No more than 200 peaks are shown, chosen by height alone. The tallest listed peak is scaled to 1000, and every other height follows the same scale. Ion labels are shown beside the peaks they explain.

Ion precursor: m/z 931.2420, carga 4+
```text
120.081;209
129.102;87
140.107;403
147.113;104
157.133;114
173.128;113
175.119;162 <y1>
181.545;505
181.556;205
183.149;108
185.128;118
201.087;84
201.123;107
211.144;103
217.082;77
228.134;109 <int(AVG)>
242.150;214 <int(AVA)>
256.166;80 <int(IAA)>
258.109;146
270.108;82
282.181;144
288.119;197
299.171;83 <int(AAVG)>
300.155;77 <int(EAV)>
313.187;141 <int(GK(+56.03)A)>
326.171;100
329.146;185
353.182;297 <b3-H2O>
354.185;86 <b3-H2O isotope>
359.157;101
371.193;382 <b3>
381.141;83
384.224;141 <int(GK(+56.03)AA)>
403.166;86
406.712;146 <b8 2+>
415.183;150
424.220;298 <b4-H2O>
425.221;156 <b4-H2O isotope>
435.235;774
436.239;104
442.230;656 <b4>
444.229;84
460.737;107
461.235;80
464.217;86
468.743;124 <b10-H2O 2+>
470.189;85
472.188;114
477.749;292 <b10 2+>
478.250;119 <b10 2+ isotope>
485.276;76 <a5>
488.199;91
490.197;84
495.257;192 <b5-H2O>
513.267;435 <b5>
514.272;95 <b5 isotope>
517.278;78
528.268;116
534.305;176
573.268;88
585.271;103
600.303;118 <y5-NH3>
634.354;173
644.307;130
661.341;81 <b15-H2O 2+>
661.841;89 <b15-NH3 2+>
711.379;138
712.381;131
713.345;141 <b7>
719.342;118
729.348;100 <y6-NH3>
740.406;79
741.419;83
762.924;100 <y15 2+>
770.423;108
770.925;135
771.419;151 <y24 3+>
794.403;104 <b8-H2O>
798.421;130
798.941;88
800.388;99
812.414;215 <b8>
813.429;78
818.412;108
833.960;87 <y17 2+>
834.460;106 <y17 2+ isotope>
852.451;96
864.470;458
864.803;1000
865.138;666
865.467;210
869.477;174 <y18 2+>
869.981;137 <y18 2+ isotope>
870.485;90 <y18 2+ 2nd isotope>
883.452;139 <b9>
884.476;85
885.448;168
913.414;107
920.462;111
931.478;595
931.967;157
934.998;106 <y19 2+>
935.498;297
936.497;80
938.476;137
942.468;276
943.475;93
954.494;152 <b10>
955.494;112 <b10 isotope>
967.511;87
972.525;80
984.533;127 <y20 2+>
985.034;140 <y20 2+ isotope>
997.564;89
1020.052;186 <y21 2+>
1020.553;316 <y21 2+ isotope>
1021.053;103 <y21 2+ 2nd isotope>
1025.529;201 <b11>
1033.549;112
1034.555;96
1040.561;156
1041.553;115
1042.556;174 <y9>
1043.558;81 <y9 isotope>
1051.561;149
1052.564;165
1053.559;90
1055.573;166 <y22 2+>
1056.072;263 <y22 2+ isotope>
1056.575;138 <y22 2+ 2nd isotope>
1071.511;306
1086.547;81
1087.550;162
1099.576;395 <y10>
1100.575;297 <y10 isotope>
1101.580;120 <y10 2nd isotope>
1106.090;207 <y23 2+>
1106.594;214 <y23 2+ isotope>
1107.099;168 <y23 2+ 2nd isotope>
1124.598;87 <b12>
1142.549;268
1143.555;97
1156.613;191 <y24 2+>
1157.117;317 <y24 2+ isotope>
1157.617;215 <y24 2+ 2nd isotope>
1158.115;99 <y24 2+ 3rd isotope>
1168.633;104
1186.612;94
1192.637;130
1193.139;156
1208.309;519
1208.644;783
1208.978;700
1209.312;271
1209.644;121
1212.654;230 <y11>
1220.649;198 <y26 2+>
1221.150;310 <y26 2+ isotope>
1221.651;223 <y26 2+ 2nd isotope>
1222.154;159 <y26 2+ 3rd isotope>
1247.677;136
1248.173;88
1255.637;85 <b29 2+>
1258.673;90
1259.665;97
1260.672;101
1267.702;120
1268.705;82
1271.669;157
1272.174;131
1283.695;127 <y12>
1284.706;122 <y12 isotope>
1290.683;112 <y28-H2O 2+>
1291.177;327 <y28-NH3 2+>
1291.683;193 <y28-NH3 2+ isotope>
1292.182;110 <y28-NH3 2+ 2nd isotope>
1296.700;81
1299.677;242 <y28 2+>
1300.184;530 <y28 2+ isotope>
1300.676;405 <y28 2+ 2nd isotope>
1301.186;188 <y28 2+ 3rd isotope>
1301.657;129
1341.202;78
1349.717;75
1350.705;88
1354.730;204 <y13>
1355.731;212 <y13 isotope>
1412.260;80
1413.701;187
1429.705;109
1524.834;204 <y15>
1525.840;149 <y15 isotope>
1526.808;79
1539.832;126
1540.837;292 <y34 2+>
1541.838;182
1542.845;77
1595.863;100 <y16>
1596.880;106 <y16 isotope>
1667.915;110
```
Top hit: EGK(+56.03)AAEAVAAAVGTGATTAAVMAAAGIAAIGPAKELEAER
Match probability: 90%
Modified residues: propionylation on K3
Formula: C159H269N45O55S
Backbone bonds with an ion: 27 of 39
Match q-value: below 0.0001
Organism: Homo sapiens
Observed mass: 3720.939 Da

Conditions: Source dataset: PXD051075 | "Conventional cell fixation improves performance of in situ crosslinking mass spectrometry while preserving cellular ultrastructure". Species listed for the study: Escherichia coli and Homo sapiens. Sample conditions: strain: A549; material: cells; treatment: no fixation; dose: 1 mM labeling reagent; time: 30 min labeling; medium: Ham's F-12K with 10% FBS. Digestion was done with trypsin. Spectra were recorded on Orbitrap Eclipse using HCD fragmentation.